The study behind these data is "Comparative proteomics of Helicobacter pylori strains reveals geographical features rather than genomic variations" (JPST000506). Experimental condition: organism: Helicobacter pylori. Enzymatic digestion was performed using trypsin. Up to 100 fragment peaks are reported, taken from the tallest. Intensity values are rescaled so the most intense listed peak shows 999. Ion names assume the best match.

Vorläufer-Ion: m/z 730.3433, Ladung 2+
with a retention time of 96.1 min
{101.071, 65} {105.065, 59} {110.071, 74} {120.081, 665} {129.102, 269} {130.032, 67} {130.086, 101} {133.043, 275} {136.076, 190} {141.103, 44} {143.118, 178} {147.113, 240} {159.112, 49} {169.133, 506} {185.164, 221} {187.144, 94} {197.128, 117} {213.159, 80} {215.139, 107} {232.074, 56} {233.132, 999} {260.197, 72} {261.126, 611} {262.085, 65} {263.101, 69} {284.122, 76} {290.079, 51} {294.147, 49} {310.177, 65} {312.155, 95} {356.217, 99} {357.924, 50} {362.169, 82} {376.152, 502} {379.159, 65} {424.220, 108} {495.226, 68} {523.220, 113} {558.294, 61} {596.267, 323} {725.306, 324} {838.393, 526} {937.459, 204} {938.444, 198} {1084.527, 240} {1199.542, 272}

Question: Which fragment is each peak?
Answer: 147.113 -> y1 +K, 310.177 -> y2 +Y, 424.220 -> y3 +N, 596.267 -> y5 +GD, 725.306 -> y6 +E, 838.393 -> y7 +L, 937.459 -> y8 +V, 1084.527 -> y9 +F, 1199.542 -> y10 +D, 261.126 -> b2 +M[Oxidation]L, 376.152 -> b3 +D, 523.220 -> b4 +F, 129.102 -> y1-H2O, 130.086 -> y1-NH3, 197.128 -> b2-CH4SO, 312.155 -> b3-CH4SO, 558.294 -> b5-CH4SO, 233.132 -> a2, 495.226 -> a4, 185.164 -> internal-VL-CO, 213.159 -> internal-VL, 263.101 -> internal-DF, 362.169 -> internal-DFV, 120.081 -> imm F, 136.076 -> imm Y

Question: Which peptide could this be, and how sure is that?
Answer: M[Oxidation]LDFVLEGDNYK
ID confidence: very high, 99%
Also possible: none close

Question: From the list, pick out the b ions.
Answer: b2, b3 and b4.

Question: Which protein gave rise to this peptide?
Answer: L-glutamate gamma-semialdehyde dehydrogenase (F7218_02085, A0A7K1NZN3, Helicobacter pylori), residues 322 to 333 (not unique: other genes encoding it, 37).

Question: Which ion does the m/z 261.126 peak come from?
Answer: At m/z 261.126 the ion is b2, which denotes the first 2 residues (ML), charge 1+.